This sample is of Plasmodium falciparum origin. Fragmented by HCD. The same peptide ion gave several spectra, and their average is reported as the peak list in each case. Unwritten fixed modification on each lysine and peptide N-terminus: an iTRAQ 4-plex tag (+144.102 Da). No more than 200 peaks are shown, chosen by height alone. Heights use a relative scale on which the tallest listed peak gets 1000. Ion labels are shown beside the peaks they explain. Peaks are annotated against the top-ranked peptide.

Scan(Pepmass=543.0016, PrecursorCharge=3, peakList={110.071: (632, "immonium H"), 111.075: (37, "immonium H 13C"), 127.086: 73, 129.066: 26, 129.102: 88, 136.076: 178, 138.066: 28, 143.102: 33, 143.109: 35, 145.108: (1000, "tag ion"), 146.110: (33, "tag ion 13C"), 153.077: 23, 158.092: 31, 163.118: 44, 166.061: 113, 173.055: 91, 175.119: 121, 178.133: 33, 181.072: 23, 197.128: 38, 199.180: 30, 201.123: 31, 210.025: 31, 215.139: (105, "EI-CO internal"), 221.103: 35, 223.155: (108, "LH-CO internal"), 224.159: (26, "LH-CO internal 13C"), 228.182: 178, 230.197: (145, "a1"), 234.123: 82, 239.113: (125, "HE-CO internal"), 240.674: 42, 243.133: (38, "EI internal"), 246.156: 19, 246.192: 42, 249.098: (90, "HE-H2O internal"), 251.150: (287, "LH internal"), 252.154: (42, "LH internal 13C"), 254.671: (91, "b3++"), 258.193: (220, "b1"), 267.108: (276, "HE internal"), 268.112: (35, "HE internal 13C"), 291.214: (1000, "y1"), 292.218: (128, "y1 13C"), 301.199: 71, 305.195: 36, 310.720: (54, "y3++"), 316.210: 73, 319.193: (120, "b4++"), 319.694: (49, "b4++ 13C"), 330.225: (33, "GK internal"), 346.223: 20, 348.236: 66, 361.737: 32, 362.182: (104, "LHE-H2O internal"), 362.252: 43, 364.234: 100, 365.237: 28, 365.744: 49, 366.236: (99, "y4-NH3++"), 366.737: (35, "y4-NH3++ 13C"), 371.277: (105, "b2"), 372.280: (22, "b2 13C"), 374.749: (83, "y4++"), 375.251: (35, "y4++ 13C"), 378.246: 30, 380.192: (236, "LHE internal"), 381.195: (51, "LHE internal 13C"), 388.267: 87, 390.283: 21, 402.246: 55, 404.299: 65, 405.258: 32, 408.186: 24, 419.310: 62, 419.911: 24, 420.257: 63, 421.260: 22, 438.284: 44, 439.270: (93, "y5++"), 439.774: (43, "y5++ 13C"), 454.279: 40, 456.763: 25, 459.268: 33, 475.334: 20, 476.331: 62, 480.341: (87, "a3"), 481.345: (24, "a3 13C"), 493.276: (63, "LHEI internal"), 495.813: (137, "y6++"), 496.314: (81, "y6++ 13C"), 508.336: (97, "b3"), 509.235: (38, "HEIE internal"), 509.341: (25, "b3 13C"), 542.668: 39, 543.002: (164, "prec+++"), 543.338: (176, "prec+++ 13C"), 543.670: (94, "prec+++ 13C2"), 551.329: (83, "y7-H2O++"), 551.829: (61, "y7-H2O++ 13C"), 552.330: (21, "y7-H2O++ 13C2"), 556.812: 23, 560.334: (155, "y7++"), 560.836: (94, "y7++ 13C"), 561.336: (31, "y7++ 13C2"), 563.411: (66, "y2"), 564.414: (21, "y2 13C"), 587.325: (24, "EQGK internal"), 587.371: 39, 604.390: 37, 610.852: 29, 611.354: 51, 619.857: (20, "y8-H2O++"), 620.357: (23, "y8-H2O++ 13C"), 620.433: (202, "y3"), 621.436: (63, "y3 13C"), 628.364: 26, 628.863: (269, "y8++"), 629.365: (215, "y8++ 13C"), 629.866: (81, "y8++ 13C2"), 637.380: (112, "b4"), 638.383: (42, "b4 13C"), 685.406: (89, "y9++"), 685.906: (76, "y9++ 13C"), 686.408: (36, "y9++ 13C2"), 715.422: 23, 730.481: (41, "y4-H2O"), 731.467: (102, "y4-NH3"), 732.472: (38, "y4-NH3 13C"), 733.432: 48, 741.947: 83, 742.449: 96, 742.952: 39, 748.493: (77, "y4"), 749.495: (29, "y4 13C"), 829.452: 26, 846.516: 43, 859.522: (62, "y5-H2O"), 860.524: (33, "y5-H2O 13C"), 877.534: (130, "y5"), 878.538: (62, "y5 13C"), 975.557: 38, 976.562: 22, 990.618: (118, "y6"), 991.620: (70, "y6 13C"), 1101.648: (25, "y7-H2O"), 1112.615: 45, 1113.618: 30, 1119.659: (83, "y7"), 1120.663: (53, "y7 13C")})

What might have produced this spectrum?
ILHEIEQGKK (firm, 99%)

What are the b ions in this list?
b1, b2, b3 and b4.